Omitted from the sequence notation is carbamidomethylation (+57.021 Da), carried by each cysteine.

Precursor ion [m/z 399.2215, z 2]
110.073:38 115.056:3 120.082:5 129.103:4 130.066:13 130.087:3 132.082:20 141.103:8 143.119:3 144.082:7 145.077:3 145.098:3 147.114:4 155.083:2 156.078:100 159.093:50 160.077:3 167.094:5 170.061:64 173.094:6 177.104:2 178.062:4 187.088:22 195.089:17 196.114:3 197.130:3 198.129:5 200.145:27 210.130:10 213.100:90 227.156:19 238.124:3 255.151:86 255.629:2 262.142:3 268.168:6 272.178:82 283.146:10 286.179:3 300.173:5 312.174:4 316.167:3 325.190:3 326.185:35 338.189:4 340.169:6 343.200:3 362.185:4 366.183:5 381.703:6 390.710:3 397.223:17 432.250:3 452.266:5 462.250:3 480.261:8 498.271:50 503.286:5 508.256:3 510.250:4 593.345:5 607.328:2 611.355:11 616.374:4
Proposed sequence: WITALGH
Certainty: 99%
Monoisotopic mass: 796.4232 Da | Precursor error: +6.6 ppm | Explained intensity: 57% | Organism: Homo sapiens
Identified fragments: 110.073 immonium H, 145.098 int(TA-28), 155.083 int(TA-18), 156.078 y1, 159.093 immonium W, 173.094 int(TA), 195.089 y2-18, 213.100 y2, 268.168 int(ITA-18), 272.178 a2, 286.179 int(ITA), 300.173 b2, 326.185 y3, 343.200 int(TALG), 390.710 precursor-17^2, 397.223 y4, 480.261 y5-18, 498.271 y5, 593.345 y6-18, 611.355 y6

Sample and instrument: Taxon: Homo sapiens. Tandem mass spectra were obtained by HCD.